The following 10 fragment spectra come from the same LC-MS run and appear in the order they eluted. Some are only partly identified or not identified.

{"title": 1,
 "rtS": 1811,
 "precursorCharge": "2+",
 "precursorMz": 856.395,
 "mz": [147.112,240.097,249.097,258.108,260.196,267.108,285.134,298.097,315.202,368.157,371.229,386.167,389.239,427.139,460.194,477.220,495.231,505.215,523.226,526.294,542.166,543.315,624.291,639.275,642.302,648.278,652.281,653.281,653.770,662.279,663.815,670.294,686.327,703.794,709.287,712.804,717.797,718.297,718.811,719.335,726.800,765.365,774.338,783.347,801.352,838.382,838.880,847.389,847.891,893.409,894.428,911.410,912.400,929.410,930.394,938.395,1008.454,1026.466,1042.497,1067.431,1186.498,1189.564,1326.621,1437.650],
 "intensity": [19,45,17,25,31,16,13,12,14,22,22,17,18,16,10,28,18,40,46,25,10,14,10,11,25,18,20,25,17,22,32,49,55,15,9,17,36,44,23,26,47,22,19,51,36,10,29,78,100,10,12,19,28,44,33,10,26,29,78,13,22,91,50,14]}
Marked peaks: p-H2O²⁺ 13C = 847.891, y9 = 1189.564, p-H2O²⁺ = 847.389, y8 = 1042.497, y5 = 686.327, b12²⁺ = 783.347, y10 = 1326.621, b5 = 670.294, b11²⁺ = 726.800, b4 = 523.226, b2-H2O = 240.097, b11-H2O²⁺ 13C = 718.297, y7 = 929.410, b4-H2O = 505.215, b11-H2O²⁺ = 717.797, y6 = 801.352, y10²⁺ = 663.815, y2 = 260.196, b8 = 1026.466, y11-NH3²⁺ = 719.335, b8-H2O = 1008.454, b2 = 258.108, y4 = 526.294, b10-H2O²⁺ = 653.281, a5 = 642.302, b6-H2O = 765.365, b9 = 1186.498, b3-H2O = 368.157, y3-H2O = 371.229, b10²⁺ = 662.279, b5-H2O = 652.281, b12-H2O²⁺ = 774.338, y7-H2O = 911.410, y1 = 147.112, a4 = 495.231, y3 = 389.239, int HE-H2O = 249.097, b3 = 386.167, b10-NH3²⁺ = 653.770, int HE = 267.108, int C(+57.02)HE = 427.139, y11-NH3 = 1437.650, int HF = 285.134, int C(+57.02)H = 298.097, int DC(+57.02)HE = 542.166
Leading candidate: EQQHFLQDC(+57.02)HELK (prob. 99%)
Protein match: Spectrin beta chain, non-erythrocytic 2 (SPTBN2, O15020) | Residues: 1279-1291 | Observed mass: 1710.775 Da

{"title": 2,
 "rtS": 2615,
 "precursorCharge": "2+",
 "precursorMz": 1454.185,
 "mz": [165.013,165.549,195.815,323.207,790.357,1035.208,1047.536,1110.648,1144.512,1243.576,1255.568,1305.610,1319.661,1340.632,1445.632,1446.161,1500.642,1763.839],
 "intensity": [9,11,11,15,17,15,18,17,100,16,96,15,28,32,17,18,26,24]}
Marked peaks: y9 = 1144.512, y21²⁺ = 1255.568, y11 = 1340.632, y12 = 1500.642, b16 = 1763.839, y6 = 790.357, y10 = 1243.576, int PPK = 323.207
Leading candidate: VIANPPKAEEEQTC(+57.02)PVPQEEEEEVR (prob. 90%)
Protein match: Adiponectin receptor protein 1 (ADIPOR1, Q96A54) | Residues: 41-65 | Observed mass: 2906.355 Da

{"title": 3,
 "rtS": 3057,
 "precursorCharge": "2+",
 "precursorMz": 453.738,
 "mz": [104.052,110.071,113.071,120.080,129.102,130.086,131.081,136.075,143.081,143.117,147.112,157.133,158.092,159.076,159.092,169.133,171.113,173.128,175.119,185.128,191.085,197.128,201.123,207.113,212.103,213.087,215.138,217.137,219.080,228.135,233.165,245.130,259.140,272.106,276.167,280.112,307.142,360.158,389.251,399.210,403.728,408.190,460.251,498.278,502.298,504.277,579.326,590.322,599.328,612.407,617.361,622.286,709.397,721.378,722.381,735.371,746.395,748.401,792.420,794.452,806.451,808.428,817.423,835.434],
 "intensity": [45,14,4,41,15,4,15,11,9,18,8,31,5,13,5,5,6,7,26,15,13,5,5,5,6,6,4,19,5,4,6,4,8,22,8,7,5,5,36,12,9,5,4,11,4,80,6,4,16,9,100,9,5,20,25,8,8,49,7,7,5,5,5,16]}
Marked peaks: y5 = 617.361, y4 = 504.277, y6 = 748.401, imm(M) = 104.052, y3 = 389.251, y1 = 175.119, b3-H2O = 272.106, int ML-CO = 217.137, y7 = 835.434, a2 = 131.081, b2 = 159.076, int SM-CO = 191.085, y2 = 276.167, y2-NH3 = 259.140, int MLD = 360.158, int IT-H2O = 197.128, int SM = 219.080, y7-H2O = 817.423, y1-NH3 = 158.092, int IT = 215.138, int ML = 245.130
Leading candidate: ASMLDITR (prob. 99%)
Protein match: Tyrosine-protein phosphatase non-receptor type 13 (PTPN13, Q12923) | Residues: 511-518 | Observed mass: 905.461 Da
Probable co-eluting peptide: KVGITLFTVSHR, 3+, precursor 453.27. Ions: y3 = 399.210, y4 = 498.278, y5 = 599.328, b6 = 612.407, y6 = 746.395

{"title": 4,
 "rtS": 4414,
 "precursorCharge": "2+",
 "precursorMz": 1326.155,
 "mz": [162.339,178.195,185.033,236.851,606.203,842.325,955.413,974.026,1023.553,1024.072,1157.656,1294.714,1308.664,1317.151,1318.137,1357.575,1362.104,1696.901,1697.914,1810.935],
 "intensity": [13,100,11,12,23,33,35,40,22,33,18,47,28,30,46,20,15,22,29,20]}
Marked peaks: y11 = 1294.714, y17²⁺ = 974.026, b8 = 955.413, b7 = 842.325, p-H2O²⁺ = 1317.151, y15 13C = 1697.914, b5 = 606.203, y18²⁺ = 1023.553, y15 = 1696.901, b12 = 1357.575, y10 = 1157.656
Leading candidate: (-17.03)-QDTYDVHLSLSDHGNKEQLTVIR (prob. 90%)
Protein match: Cadherin-3 (CDH3, P22223) | Residues: 612-634 | Observed mass: 2650.295 Da

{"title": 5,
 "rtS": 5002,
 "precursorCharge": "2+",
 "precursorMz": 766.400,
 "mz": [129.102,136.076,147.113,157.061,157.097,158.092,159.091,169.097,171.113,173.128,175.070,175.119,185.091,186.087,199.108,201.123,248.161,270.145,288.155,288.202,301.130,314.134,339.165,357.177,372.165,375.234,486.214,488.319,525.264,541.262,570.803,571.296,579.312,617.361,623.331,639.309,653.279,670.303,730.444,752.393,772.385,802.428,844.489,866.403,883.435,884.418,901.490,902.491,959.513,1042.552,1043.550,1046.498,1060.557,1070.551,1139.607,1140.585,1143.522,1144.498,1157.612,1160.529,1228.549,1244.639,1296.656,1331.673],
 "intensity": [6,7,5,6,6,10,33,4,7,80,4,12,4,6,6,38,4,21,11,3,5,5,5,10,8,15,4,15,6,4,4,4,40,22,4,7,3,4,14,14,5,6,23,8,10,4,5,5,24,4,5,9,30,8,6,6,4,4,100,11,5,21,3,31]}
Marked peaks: y10 = 1157.612, a2 = 173.128, y10²⁺ = 579.312, b2 = 201.123, y12 = 1331.673, y9 = 1060.557, y8 = 959.513, y7 = 844.489, y5 = 617.361, b3-H2O = 270.145, y11 = 1244.639, y4 = 488.319, y3 = 375.234, y6 = 730.444, y1 = 175.119, b3 = 288.155, y1-NH3 = 158.092, b4-H2O = 357.177, int PT-CO = 171.113, y10-H2O = 1139.607, int SP-CO = 157.097, int PT = 199.108, y10-NH3 = 1140.585, int SS-H2O = 157.061, int PTD = 314.134, y9-H2O 13C = 1043.550, int SP = 185.091, b7-H2O = 670.303, int SS = 175.070, y10-NH3²⁺ = 570.803, y9-H2O = 1042.552, int PTDNL = 541.262, y2 = 288.202
Leading candidate: SLSSPTDNLELSLR (prob. 99%)
Protein match: ARF GTPase-activating protein GIT1 (GIT1, Q9Y2X7) | Residues: 359-372 | Observed mass: 1530.785 Da
Probable co-eluting peptide: NAWNYMLNNYTK, 2+, precursor 766.35. Ions: y1 = 147.113, b2 = 186.087, y2 = 248.161, b3 = 372.165, y4 = 525.264, y5 = 639.309, y6 = 752.393, y7 = 883.435, y8 = 1046.498

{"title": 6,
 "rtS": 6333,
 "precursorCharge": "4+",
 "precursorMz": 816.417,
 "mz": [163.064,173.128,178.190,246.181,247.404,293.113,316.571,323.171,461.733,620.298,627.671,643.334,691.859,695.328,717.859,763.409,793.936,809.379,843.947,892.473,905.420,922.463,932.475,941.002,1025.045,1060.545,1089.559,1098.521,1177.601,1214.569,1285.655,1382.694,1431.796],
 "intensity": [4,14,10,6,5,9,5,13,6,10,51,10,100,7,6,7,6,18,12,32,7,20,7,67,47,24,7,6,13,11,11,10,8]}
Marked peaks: y17²⁺ = 941.002, y17³⁺ = 627.671, y19²⁺ = 1025.045, y16²⁺ = 892.473, b9 = 922.463, b8 = 809.379, y15²⁺ = 843.947, b11 = 1214.569, int YE = 293.113, y20²⁺ = 1089.559, b7 = 695.328, y8-NH3 = 932.475
Leading candidate: SPNPEGINIYEPAPPTGPTQRPLETLGNFR (prob. 90%)
Protein match: F-box only protein 50 (NCCRP1, Q6ZVX7) | Residues: 108-137 | Observed mass: 3261.639 Da

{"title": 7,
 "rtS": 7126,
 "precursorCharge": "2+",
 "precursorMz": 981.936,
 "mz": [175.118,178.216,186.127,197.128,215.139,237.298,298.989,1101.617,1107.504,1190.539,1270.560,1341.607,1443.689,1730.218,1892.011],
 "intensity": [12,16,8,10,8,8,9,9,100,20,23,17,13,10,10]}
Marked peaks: y9 = 1107.504, y10 = 1270.560, y11 = 1341.607, y1 = 175.118, a2 = 215.139
Leading candidate: EIDYTAYPWFAGNMER (prob. 90%)
Protein match: Guanine nucleotide exchange factor VAV2 (VAV2, P52735) | Residues: 665-680 | Observed mass: 1961.857 Da

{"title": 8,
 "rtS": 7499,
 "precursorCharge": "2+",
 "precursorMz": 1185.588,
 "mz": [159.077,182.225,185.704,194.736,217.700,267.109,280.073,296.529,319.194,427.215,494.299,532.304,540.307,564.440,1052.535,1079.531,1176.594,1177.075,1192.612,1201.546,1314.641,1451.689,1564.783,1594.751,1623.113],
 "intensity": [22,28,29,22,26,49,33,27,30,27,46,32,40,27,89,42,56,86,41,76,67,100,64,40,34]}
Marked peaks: y12 = 1451.689, y18²⁺ = 1052.535, p-NH3²⁺ = 1177.075, y10 = 1201.546, y11 = 1314.641, y13 = 1564.783, p-H2O²⁺ = 1176.594, b2 = 267.109, int PSLEL = 540.307, int PSLE = 427.215
Leading candidate: EHPSLELLHLYFNELSSEGR (prob. 90%)
Protein match: NLR family member X1 (NLRX1, Q86UT6) | Residues: 861-880 | Observed mass: 2369.161 Da

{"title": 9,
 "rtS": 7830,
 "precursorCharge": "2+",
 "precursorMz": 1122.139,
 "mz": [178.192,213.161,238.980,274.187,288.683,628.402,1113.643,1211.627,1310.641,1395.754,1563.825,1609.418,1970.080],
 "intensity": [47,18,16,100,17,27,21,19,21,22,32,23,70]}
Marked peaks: y2 = 274.187, b18 = 1970.080, y14 = 1563.825, y12 = 1395.754, p-NH3²⁺ = 1113.643, b2 = 213.161
Leading candidate: VLLPTRPAPPTVEQILEDVR (prob. 60%); other (prob. 40%)
Observed mass: 2242.263 Da

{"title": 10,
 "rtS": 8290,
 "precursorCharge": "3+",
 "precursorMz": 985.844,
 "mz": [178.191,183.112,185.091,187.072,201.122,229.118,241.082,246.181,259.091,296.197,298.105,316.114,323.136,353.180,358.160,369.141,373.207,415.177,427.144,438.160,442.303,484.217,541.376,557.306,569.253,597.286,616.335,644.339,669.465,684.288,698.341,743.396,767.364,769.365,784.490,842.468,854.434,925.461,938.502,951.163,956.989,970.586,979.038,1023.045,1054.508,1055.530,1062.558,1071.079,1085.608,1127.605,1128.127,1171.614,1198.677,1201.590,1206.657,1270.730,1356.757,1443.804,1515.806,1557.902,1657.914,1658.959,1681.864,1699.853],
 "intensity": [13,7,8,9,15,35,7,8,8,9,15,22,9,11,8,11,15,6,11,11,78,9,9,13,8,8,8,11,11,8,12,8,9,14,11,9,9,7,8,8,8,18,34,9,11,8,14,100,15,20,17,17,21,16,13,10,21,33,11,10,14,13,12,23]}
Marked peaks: y21²⁺ = 1071.079, y4 = 442.303, b2 = 229.118, y19²⁺ = 979.038, y14 = 1443.804, int EEG = 316.114, y13 = 1356.757, y22²⁺ = 1127.605, y9 = 970.586, y10 = 1085.608, a2 = 201.122, int EEG-H2O = 298.105, y21-NH3²⁺ = 1062.558, y16 = 1657.914, y24²⁺ = 1206.657, y6 = 669.465, int PSPA = 353.180, y7 = 784.490, int VPV = 296.197, int EG = 187.072, y5 = 541.376, y2 = 246.181, int PS = 185.091, b7-H2O = 684.288, int EE = 259.091, b3 = 358.160, int EE-H2O = 241.082, b4 = 415.177
Leading candidate: VEEGEASLPSPAMTLSSAIDSVDKVPVVK (prob. 99%)
Protein match: Putative monooxygenase p33MONOX (KIAA1191, Q96A73) | Residues: 70-98 | Observed mass: 2954.510 Da

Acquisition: Sample source (organism): Homo sapiens. The sample: material: retinal pigment epithelium, organelle-enriched fraction; clinical group: no AMD (Minnesota Grading System stage 1). The proteins underwent trypsin digestion. Acquisition instrument: Orbitrap Fusion Lumos.